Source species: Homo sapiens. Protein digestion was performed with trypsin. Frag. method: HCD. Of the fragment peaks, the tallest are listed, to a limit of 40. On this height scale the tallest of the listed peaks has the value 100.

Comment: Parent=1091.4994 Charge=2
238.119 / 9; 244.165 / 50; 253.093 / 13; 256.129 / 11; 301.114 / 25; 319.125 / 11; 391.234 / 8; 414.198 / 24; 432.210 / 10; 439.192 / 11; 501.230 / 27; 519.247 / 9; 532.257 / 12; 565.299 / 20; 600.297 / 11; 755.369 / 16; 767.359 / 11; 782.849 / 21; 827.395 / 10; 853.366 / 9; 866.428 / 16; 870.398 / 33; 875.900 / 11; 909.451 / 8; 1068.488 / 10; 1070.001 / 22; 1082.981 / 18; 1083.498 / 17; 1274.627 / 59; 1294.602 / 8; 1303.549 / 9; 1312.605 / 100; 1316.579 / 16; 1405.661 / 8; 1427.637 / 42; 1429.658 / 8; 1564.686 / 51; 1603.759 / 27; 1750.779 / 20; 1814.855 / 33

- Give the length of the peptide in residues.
  Number of residues: 20.

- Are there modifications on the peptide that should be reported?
  Yes, record carbamylation on the N-terminus.

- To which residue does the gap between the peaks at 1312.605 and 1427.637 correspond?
  The gap comes to 115.032. The residue that fits is aspartate (D), residue mass 115.027.

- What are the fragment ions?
  244.165 (y2) | 391.234 (y3) | 565.299 (y5) | 767.359 (y7) | 866.428 (y8) | 1068.488 (y10) | 1312.605 (y12) | 1427.637 (y13) | 1564.686 (y14) | 782.849 (y14^2+) | 1750.779 (y16) | 875.900 (y16^2+) | 319.125 (b3) | 432.210 (b4) | 519.247 (b5) | 755.369 (b7) | 870.398 (b8) | 1316.579 (b12) | 1294.602 (y12-H2O) | 301.114 (b3-H2O) | 414.198 (b4-H2O) | 501.230 (b5-H2O) | 600.297 (b6-H2O) | 1082.981 (precursor-NH3^2+) | 253.093 (internal HD) | 439.192 (internal SVHD)

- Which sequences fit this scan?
  [+43.0058]-SSTISVHDPFSDVSDSSFPK (99%)